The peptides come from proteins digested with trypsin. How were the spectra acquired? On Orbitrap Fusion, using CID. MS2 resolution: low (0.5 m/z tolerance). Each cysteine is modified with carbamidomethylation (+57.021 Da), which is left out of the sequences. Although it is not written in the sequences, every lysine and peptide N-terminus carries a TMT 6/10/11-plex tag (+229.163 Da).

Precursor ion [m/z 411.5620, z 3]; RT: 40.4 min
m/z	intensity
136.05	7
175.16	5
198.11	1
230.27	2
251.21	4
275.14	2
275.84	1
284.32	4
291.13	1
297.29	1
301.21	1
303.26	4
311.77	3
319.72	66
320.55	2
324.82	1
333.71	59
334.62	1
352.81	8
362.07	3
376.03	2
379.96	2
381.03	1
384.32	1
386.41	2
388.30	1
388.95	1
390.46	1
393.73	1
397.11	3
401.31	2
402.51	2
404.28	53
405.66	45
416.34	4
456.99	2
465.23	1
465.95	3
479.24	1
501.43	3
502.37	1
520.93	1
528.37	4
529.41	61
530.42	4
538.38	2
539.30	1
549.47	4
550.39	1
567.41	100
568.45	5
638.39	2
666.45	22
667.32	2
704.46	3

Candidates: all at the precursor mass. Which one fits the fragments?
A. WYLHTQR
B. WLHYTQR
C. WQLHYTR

Answer: B
Matched b and y ions: 6 for A, 12 for B and 5 for C.

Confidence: secure, 99%
Peaks accounted for:
- y_1, 175.16
- y_2, 303.26
- y_3, 404.28
- y_4, 567.41
- y_4++, 284.32
- y_5, 704.46
- y_5++, 352.81
- b_1, 416.34
- b_2, 529.41
- b_3, 666.45
- b_3++, 333.71
- b_5++, 465.95
- a_2, 501.43
- a_3, 638.39
- p-H2O+++, 405.66
- b_2 13C, 530.42
- y_4 13C, 568.45
- b_3 13C, 667.32